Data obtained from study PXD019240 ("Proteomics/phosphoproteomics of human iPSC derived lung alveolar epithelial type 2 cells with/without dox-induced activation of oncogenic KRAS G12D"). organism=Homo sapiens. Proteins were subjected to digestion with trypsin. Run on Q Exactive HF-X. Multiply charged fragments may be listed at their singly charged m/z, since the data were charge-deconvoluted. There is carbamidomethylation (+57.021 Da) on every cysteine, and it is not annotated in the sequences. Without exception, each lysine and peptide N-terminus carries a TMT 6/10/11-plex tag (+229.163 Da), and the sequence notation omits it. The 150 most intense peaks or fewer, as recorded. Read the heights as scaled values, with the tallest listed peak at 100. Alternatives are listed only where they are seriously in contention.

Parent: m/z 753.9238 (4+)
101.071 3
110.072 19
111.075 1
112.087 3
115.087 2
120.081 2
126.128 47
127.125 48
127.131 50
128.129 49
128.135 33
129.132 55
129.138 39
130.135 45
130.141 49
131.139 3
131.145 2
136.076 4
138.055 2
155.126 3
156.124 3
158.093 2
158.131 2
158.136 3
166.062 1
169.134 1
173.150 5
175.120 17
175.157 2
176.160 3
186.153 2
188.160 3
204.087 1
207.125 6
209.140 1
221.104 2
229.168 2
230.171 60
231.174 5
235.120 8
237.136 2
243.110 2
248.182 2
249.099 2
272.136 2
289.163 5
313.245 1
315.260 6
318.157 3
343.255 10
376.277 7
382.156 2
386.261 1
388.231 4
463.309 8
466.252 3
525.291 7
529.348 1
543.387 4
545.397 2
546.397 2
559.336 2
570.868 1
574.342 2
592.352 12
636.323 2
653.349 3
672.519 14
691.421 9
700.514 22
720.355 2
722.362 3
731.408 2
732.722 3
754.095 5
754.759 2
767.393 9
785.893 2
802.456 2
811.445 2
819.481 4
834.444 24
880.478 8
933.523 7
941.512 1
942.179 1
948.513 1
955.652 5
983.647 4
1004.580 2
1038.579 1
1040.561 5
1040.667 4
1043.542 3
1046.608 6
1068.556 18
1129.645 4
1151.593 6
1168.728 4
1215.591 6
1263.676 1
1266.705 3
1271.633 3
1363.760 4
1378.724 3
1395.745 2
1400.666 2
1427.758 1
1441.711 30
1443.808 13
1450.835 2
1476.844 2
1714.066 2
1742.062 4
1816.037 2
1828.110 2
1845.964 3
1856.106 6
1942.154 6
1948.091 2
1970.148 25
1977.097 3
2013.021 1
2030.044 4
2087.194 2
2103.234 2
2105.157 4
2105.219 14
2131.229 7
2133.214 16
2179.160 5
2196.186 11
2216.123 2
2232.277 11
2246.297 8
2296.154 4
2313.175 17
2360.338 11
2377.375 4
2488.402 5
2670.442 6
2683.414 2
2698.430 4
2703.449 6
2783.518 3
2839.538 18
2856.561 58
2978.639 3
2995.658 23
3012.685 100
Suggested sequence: LKPWGQSKENNYLNQHVNR [99%]
Modified residues: only the fixed ones
Elemental formula: C126[13C]12H217N36[15N]3O36
Precursor error: -0.0 ppm
Explained intensity: 66%
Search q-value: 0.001
Source protein: Nucleolar and spindle-associated protein 1 (NUSAP1, Q9BXS6)
Position in protein: 377-395
Protein's organism: Homo sapiens
Measured neutral mass: 3011.666 Da
Order taken from the database: S7-K8
Fragment ions:
mz,ion
101.071,imm. Q
110.072,imm. H
111.075,imm. H isotope
112.087,imm. R-NH3
126.128,reporter ion
127.125,reporter ion
127.131,reporter ion
128.129,reporter ion
128.135,reporter ion
129.132,reporter ion
129.138,reporter ion
130.135,reporter ion
130.141,reporter ion
131.139,reporter ion
131.145,reporter ion
136.076,imm. Y
158.093,y1-NH3
175.120,y1
230.171,whole tag
231.174,whole tag isotope
272.136,y2-NH3
289.163,y2
315.260,a1
343.255,b1
388.231,y3
525.291,y4
574.342,internal SKE
636.323,y10++
653.349,y5
672.519,a2
700.514,b2
767.393,y6
880.478,y7
955.652,a4
983.647,b4
1040.667,b5
1043.542,y8
1168.728,b6
1271.633,y10
1400.666,y11
1714.066,a9
1742.062,b9
1828.110,a10
1856.106,b10
1942.154,a11
1970.148,b11
2013.021,y15-NH3
2030.044,y15
2105.219,a12
2133.214,b12
2216.123,y16
2246.297,b13
2296.154,y17-NH3
2313.175,y17
2360.338,b14
2488.402,b15
2670.442,y18
3012.685,p